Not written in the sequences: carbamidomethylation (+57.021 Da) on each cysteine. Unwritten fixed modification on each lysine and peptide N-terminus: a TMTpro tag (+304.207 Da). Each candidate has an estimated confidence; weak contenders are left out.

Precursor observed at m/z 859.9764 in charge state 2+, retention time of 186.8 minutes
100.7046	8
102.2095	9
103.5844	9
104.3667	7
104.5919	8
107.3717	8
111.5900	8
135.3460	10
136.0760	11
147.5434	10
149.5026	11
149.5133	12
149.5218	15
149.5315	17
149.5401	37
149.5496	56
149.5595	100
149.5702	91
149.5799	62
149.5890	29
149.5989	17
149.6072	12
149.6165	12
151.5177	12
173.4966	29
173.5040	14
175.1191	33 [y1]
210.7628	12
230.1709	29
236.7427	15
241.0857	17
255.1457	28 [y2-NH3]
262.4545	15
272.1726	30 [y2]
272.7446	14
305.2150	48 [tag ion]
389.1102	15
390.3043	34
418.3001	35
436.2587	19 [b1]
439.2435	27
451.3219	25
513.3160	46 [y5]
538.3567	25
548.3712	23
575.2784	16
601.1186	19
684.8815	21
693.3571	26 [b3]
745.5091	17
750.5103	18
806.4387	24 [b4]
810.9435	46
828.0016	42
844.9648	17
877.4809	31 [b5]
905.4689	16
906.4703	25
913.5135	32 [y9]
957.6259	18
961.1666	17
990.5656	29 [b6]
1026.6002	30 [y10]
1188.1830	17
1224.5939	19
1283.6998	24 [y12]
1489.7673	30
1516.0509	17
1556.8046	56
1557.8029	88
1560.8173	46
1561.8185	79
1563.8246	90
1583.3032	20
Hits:
1. MQELALSEGALPR (0.99)
Modified residues: only the fixed ones; Monoisotopic mass: 1717.9357 Da; Bond coverage: 8 of 12; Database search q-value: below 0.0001; From protein: DnaJ heat shock protein family (Hsp40) member C13 (Dnajc13, D4AFX7); Residues: 600-612; Protein's organism: Mus musculus; Stretches of unproven order: Q2-E3, S7-E8, G9-L11

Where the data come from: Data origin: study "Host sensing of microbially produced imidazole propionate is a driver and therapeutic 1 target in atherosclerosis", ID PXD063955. Species of origin: Mus musculus. Digestion protease: trypsin. The spectra come from Orbitrap Fusion, and fragmentation was by HCD.